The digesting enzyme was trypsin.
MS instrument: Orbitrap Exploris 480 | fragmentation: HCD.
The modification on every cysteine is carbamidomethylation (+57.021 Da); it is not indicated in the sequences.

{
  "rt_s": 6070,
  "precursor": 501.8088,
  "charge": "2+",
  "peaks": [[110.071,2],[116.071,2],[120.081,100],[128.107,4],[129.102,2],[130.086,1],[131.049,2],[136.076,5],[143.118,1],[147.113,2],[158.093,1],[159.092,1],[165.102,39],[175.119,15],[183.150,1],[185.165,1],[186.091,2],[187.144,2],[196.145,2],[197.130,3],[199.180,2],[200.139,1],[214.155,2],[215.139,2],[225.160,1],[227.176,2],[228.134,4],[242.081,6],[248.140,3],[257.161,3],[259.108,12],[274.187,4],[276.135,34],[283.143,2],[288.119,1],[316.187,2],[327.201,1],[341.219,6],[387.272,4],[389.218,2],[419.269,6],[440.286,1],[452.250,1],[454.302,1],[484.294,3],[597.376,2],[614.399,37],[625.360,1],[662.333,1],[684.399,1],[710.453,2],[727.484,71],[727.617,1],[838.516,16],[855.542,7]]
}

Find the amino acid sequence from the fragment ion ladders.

Neutral precursor mass: 1001.603 Da, from m/z 501.8088 at charge 2+.

y series, read from the C-terminus, starting from water plus a proton (19.018):
y1 175.119: +156.101 = R
y2 274.187: +99.068 = V
y3 387.272: +113.085 = L/I
y5 614.399: +227.127 = perhaps A + R, or L/I + N, or Q + V (order unknown)
y6 727.484: +113.085 = L/I
y7 855.542: +128.058 = Q
Gap from the last y ion to MH+: 147.07 = F

b series (read from the N-terminus; start 1.007, a proton):
b2 276.135: +275.128 = perhaps F + Q, or K + M(+15.99) (order unknown)
b3 389.218: +113.083 = L/I

These steps get as far as FQL<gap 227.127>LVR, leaving the gaps open. Read L as L or I.

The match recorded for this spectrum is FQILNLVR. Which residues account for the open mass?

The gap of 227.127 is LN, calculated 227.127.
The whole peptide comes to 1001.602 Da, against 1001.603 measured.

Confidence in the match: 99%
Peaks accounted for: 175.119 -> y(1), 274.187 -> y(2), 387.272 -> y(3), 614.399 -> y(5), 727.484 -> y(6), 855.542 -> y(7), 276.135 -> b(2), 389.218 -> b(3), 158.093 -> y(1)-NH3, 257.161 -> y(2)-NH3, 597.376 -> y(5)-NH3, 710.453 -> y(6)-NH3, 838.516 -> y(7)-NH3, 259.108 -> b(2)-NH3, 484.294 -> b(4)-H2O, 248.140 -> a(2), 199.180 -> int(IL-CO), 200.139 -> int(LN-CO), 227.176 -> int(IL), 228.134 -> int(LN), 327.201 -> int(NLV), 341.219 -> int(ILN), 440.286 -> int(LNLV), 454.302 -> int(ILNL), 120.081 -> immonium F